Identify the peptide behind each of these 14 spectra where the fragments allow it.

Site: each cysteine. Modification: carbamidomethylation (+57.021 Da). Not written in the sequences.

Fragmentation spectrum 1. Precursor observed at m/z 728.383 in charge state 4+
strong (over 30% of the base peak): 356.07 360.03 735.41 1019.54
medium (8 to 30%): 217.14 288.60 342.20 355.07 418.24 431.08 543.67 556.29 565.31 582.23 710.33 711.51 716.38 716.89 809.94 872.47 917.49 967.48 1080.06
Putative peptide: GIHVINTPASSSESVAELVFGHLFSGVR (confidence 90%)
Ion assignments: y(4) = 418.24 | y(5) = 565.31 | y(13)^2 = 716.38 | y(13)^2 M+1 = 716.89 | b(7) = 735.41 | y(8) = 872.47 | y(9) = 1019.54

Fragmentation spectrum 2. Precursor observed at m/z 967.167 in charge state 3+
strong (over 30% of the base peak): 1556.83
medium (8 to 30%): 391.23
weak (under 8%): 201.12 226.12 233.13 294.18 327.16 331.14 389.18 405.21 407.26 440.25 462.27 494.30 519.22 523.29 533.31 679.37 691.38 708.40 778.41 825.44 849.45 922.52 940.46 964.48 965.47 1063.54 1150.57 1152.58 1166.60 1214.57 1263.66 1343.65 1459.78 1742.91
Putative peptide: LGCSTPQTITVGQPPVLSVDASSAAAPFK (confidence 99%)
Protein match: SprB (sprB, A1E5U5)
Ion assignments: internal-TV = 201.12 | internal-PQ = 226.12 | y(2) = 294.18 | internal-TPQ = 327.16 | b(3) = 331.14 | y(3) = 391.23 | internal-PPVL = 407.26 | internal-PQTI = 440.25 | y(4) = 462.27 | internal-PPVLS = 494.30 | b(5) = 519.22 | y(5) = 533.31 | y(7) = 691.38 | y(8) = 778.41 | y(9) = 849.45 | b(9)-H2O = 940.46 | y(10) = 964.48 | y(11) = 1063.54 | y(12) = 1150.57 | y(13) = 1263.66 | b(13) = 1343.65 | y(15) = 1459.78 | y(16) = 1556.83

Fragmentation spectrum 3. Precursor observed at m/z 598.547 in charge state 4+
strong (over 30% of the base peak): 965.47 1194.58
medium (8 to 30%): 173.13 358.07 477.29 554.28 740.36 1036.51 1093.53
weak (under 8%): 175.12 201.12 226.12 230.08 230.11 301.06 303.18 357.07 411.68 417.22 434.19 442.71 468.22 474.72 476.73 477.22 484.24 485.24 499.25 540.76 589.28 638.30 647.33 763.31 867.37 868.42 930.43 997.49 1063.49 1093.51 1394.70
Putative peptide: NDKHNFQLTVTGAPQWHNQR (confidence 99%)
Protein match: TonB-dependent Receptor Plug Domain (SAMN05444388_10978, A0A1M5S0F2) | Location: 305-324
Ion assignments: internal-TV-CO = 173.13 | y(1) = 175.12 | internal-TV = 201.12 | internal-PQ = 226.12 | b(2) = 230.08 | internal-TGA = 230.11 | y(2) = 303.18 | y(3) = 417.22 | b(7)-NH3^2 = 434.19 | b(7)^2 = 442.71 | y(7)-NH3^2 = 474.72 | b(4)-H2O = 477.22 | b(8)^2 = 499.25 | b(9)-H2O^2 = 540.76 | y(4) = 554.28 | y(10)-NH3^2 = 589.28 | y(11)^2 = 647.33 | y(5) = 740.36 | b(7)-NH3 = 867.37 | y(6) = 868.42 | y(7) = 965.47 | b(8) = 997.49 | y(8) = 1036.51 | y(9) = 1093.53 | y(10) = 1194.58 | y(12) = 1394.70

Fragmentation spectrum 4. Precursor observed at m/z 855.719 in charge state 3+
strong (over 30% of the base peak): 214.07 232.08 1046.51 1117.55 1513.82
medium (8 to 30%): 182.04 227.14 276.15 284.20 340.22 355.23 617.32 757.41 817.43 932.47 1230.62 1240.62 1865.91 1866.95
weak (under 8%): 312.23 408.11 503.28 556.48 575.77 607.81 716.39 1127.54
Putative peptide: IIDMKGDICFSSDDYSTNQDIK (confidence 60%); or anything else (confidence 40%)
Ion assignments: y(4) = 503.28 | y(5) = 617.32 | b(9) = 1046.51

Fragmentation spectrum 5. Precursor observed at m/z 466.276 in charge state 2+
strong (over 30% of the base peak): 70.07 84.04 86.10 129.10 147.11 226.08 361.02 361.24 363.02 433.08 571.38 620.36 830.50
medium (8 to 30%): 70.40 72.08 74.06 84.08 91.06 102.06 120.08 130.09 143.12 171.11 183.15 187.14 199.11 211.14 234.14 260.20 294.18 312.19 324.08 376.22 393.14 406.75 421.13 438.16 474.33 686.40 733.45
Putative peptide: TINETLLK (confidence 80%); or anything else (confidence 20%)
Ion assignments: a(1) = 74.06 | imm. E-H2O = 84.04 | imm. K-NH3 = 84.08 | imm. L/I = 86.10 | imm. E = 102.06 | y(1)-H2O = 129.10 | y(1)-NH3 = 130.09 | y(1) = 147.11 | a(2) = 187.14 | y(2) = 260.20 | y(7)-H2O^2 = 406.75 | y(4) = 474.33 | y(7) = 830.50

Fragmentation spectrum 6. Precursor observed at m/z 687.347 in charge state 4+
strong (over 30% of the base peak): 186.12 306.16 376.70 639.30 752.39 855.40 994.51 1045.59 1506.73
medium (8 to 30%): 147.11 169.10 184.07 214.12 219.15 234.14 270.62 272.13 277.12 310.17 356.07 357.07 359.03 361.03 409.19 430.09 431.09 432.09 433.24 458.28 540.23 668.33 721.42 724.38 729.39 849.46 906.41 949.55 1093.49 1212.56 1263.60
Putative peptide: RDHMVLLEFVTAAGITHGMDELYK (confidence 99%)
Protein match: Green fluorescent protein (GFP, P42212) | Location: 215-238
Ion assignments: y(1) = 147.11 | b(4)^2 = 270.62 | b(2) = 272.13 | internal-EF = 277.12 | y(2) = 310.17 | b(6)^2 = 376.70 | b(3) = 409.19 | b(7)^2 = 433.24 | b(4) = 540.23 | b(5) = 639.30 | b(6) = 752.39 | y(7) = 855.40 | b(8) = 994.51 | y(9) = 1093.49 | y(11) = 1263.60 | y(14) = 1506.73

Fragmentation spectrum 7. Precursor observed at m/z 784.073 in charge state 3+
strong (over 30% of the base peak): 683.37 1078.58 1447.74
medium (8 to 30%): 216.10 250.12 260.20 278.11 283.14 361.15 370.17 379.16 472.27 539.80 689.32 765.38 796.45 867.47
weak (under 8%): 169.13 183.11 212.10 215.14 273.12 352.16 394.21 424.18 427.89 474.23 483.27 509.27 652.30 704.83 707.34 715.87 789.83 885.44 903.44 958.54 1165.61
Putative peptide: NYTIGGTPVPGQSPNAIPNPDLK (confidence 90%)
Protein match: TonB-linked outer membrane protein, SusC/RagA family (SAMN05444388_101374, A0A1M5GE35) | Location: 679-701
Ion assignments: internal-PN = 212.10 | internal-TI = 215.14 | internal-QS = 216.10 | a(2) = 250.12 | y(2) = 260.20 | internal-GQS = 273.12 | b(2) = 278.11 | internal-PGQ = 283.14 | b(3)-H2O = 361.15 | internal-PGQS = 370.17 | b(3) = 379.16 | internal-PNPD = 424.18 | y(4) = 472.27 | b(4)-H2O = 474.23 | y(10)^2 = 539.80 | y(6) = 683.37 | b(7)-H2O = 689.32 | b(7) = 707.34 | y(14)-NH3^2 = 715.87 | y(7) = 796.45 | b(9)-H2O = 885.44 | b(9) = 903.44 | y(10) = 1078.58 | y(11) = 1165.61 | y(14) = 1447.74

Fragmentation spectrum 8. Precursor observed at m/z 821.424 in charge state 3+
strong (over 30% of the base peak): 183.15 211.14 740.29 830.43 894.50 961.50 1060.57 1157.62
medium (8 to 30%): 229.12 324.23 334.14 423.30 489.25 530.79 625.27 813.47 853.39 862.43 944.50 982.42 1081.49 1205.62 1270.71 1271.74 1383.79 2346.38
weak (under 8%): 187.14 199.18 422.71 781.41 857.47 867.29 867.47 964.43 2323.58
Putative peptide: unknown

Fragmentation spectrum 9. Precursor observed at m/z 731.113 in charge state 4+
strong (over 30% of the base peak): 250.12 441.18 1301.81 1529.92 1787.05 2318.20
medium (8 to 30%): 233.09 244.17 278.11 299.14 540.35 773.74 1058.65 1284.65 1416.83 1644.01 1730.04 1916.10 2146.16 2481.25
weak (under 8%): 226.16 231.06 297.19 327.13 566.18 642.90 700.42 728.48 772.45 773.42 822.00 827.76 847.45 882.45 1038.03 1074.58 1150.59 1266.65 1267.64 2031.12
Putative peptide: NYYYGDDDEGSIIDPSRPKPVPAKPK (confidence 99%)
Protein match: Protein involved in gliding motility SprD (SAMN05444388_108159, A0A1M5RII7) | Location: 305-330
Ion assignments: y(2)-H2O = 226.16 | internal-DD = 231.06 | y(2) = 244.17 | a(2) = 250.12 | b(2) = 278.11 | internal-PAK = 297.19 | internal-YY-CO = 299.14 | internal-YY = 327.13 | b(3) = 441.18 | y(5) = 540.35 | y(12)-NH3^2 = 642.90 | y(22)^3 = 773.42 | y(15)^2 = 822.00 | y(23)^3 = 827.76 | y(22)-H2O^2 = 1150.59 | y(12) = 1301.81 | y(13) = 1416.83 | y(14) = 1529.92 | y(16) = 1730.04 | y(17) = 1787.05 | y(18) = 1916.10 | y(19) = 2031.12 | y(20) = 2146.16 | y(22) = 2318.20 | y(23) = 2481.25

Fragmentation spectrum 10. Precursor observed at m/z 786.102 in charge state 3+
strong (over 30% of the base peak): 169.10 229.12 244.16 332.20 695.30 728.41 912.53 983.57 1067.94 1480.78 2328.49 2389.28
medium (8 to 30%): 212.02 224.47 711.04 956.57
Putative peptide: RLDFPVLAAPAVTFGDITEVPK (confidence 60%); or anything else (confidence 40%)
Ion assignments: y(2) = 244.16 | b(6) = 728.41 | b(8) = 912.53 | b(9) = 983.57

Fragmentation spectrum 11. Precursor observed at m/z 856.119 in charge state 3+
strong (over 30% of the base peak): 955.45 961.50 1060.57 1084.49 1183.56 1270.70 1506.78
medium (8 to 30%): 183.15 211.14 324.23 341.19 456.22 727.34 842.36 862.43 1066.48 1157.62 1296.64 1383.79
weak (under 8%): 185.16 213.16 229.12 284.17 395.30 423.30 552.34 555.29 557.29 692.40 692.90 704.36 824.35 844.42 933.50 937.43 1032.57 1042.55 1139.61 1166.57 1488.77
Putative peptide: SGITTSKQLSSTAFSFLLYSKDGK (confidence 35%); or anything else (confidence 65%)
Ion assignments: b(20)^2 = 1060.57 | y(10)-H2O = 1139.61 | y(10) = 1157.62

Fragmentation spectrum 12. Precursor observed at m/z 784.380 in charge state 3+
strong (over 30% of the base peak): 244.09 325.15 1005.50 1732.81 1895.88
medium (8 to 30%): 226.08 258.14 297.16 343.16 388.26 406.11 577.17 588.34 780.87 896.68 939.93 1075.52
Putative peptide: ENVLYTAGADLEKEDDAEIQK (confidence 90%)
Protein match: beta-glucosidase (SAMN05444388_101370, A0A1M5GE14) | Location: 474-494
Ion assignments: b(2)-H2O = 226.08 | b(2) = 244.09 | y(2)-NH3 = 258.14 | b(3)-H2O = 325.15 | b(3) = 343.16 | y(3) = 388.26 | y(5) = 588.34 | y(14)^2 = 780.87 | y(17)-NH3^2 = 939.93 | y(9) = 1075.52 | y(16) = 1732.81 | y(17) = 1895.88

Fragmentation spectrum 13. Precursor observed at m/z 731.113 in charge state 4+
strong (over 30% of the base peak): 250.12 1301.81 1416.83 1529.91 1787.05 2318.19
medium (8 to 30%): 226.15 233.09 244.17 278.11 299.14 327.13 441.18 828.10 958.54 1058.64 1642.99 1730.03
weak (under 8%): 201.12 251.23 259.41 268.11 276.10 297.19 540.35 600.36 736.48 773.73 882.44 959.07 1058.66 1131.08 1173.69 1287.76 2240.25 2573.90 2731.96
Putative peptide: NYYYGDDDEGSIIDPSRPKPVPAKPK (confidence 99%)
Protein match: Protein involved in gliding motility SprD (SAMN05444388_108159, A0A1M5RII7) | Location: 305-330
Ion assignments: internal-SI = 201.12 | y(2)-H2O = 226.15 | y(2) = 244.17 | a(2) = 250.12 | b(2) = 278.11 | internal-PAK = 297.19 | internal-YY-CO = 299.14 | internal-YY = 327.13 | b(3) = 441.18 | y(5) = 540.35 | y(7) = 736.48 | y(18)^2 = 958.54 | y(21)^2 = 1131.08 | y(12) = 1301.81 | y(13) = 1416.83 | y(14) = 1529.91 | y(15) = 1642.99 | y(16) = 1730.03 | y(17) = 1787.05 | y(22) = 2318.19

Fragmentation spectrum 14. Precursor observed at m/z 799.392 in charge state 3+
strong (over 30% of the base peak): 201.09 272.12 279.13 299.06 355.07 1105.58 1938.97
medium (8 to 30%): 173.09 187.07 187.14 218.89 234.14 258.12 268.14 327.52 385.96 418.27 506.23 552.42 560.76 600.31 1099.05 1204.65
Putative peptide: AEAWSFDADKAVGEGTTLEALSK (confidence 90%)
Protein match: Outer membrane protein assembly factor BamB, contains PQQ-like beta-propeller repeat (SAMN05444388_103221, A0A1M5KWL2) | Location: 57-79
Ion assignments: a(2) = 173.09 | internal-DA = 187.07 | b(2) = 201.09 | y(2) = 234.14 | internal-AW = 258.12 | b(3) = 272.12 | y(4) = 418.27 | y(11) = 1105.58 | y(12) = 1204.65 | y(19) = 1938.97

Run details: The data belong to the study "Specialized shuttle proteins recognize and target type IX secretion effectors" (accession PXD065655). Taxon: Flavobacterium johnsoniae. Proteins were subjected to digestion with trypsin. Tandem mass spectra were obtained on Q Exactive Plus. Charge deconvolution was applied to those fragments whose charge was readable.